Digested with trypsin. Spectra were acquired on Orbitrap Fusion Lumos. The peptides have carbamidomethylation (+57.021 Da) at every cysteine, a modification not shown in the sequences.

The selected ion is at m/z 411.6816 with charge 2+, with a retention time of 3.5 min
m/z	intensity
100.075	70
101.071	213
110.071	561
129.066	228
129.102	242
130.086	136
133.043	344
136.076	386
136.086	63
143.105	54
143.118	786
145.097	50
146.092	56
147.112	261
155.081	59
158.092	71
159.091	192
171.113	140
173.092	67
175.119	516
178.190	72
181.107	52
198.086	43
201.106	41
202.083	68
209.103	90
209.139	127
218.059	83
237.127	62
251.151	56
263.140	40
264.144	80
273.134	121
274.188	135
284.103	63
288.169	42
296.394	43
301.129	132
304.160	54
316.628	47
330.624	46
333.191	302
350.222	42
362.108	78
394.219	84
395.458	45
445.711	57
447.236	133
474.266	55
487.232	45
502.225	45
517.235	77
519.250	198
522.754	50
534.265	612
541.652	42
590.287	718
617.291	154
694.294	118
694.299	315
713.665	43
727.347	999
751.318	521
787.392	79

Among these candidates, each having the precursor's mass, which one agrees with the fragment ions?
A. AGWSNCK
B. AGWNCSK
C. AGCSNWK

It's C: AGCSNWK.

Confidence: confident
Marked peaks: 101.071 [a2]; 129.066 [b2]; 129.102 [y1-H2O]; 130.086 [y1-NH3]; 133.043 [imm C(cam)]; 147.112 [y1]; 159.091 [imm W]; 333.191 [y2]; 447.236 [y3]; 517.235 [y4-NH3]; 534.265 [y4]; 694.299 [y5]; 751.318 [y6]